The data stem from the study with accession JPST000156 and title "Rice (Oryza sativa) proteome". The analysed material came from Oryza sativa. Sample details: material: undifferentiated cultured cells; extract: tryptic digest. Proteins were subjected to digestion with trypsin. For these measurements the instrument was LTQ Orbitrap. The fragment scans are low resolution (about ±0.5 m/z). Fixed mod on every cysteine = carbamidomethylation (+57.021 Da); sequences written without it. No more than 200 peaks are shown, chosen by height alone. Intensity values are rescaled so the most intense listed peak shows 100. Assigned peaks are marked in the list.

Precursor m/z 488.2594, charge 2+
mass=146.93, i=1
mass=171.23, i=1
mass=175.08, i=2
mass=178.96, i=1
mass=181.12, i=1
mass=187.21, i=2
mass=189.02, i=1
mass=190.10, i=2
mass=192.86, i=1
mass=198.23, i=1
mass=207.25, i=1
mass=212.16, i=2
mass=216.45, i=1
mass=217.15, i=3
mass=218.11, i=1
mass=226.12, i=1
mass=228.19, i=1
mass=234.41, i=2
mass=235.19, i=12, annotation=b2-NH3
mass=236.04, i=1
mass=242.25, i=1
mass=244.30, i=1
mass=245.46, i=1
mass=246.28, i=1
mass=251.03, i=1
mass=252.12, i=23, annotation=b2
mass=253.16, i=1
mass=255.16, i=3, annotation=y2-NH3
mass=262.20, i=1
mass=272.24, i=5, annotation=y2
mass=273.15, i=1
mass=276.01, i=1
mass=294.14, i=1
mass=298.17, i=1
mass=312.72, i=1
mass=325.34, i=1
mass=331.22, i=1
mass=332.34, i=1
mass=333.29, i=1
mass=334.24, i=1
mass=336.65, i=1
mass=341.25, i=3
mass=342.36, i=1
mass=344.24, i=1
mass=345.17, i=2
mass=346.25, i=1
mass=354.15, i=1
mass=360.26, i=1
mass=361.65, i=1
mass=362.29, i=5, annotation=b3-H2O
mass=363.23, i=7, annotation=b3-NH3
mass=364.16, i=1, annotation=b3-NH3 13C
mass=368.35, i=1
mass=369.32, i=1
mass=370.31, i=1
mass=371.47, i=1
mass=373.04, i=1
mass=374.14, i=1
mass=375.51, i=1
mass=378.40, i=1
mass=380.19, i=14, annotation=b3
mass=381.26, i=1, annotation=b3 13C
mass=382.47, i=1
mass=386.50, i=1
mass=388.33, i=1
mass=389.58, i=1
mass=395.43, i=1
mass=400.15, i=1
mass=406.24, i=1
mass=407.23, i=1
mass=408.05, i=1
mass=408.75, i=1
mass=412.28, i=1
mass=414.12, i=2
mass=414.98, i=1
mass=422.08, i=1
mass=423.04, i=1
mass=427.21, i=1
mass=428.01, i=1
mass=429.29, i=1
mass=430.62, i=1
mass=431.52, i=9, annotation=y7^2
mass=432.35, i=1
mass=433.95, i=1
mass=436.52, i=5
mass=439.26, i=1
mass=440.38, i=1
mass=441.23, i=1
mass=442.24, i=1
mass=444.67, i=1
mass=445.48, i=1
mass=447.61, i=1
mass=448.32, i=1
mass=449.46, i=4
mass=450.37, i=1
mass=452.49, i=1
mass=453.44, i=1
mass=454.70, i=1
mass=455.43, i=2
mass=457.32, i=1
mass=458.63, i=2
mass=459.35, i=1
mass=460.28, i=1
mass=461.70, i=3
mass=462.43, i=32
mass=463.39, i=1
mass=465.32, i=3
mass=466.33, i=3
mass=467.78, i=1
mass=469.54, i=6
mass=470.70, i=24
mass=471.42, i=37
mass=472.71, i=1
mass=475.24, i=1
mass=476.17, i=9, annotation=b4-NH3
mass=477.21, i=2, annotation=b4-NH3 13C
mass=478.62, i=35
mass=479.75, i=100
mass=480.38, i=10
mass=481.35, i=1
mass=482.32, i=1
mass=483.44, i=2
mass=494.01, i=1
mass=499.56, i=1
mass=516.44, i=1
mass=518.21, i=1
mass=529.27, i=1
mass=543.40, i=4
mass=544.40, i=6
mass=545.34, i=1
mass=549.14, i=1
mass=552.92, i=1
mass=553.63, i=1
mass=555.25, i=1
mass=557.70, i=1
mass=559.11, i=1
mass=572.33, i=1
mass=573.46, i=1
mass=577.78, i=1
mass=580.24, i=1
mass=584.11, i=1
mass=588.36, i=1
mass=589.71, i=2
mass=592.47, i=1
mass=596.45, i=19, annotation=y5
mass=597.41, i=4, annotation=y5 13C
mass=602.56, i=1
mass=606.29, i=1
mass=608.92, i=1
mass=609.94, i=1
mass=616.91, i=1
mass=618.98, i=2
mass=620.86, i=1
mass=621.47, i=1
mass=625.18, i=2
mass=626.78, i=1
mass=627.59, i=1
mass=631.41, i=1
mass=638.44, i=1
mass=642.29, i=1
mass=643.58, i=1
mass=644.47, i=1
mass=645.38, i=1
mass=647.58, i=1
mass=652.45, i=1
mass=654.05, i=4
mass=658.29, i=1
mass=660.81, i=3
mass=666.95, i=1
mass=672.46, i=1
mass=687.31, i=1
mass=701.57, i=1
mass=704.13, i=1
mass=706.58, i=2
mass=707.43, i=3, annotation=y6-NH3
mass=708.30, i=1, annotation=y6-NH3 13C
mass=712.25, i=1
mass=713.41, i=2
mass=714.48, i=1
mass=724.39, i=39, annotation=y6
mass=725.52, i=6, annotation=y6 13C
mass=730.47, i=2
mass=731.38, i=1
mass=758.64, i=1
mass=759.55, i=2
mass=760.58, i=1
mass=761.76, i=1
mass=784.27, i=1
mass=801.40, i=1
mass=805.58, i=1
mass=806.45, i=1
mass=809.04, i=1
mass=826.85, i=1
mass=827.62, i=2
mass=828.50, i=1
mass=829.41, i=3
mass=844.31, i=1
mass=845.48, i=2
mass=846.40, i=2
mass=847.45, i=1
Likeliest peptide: NHQLPNPR
Match probability: 99%
Molecular formula: C41H66N16O12
Mass error: -0.4 ppm
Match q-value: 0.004
Source protein: Proteasome subunit beta (OsPBB1, Q9LST8)
Position in protein: 226-233
Stretches of unproven order: L4-N6, P7-R8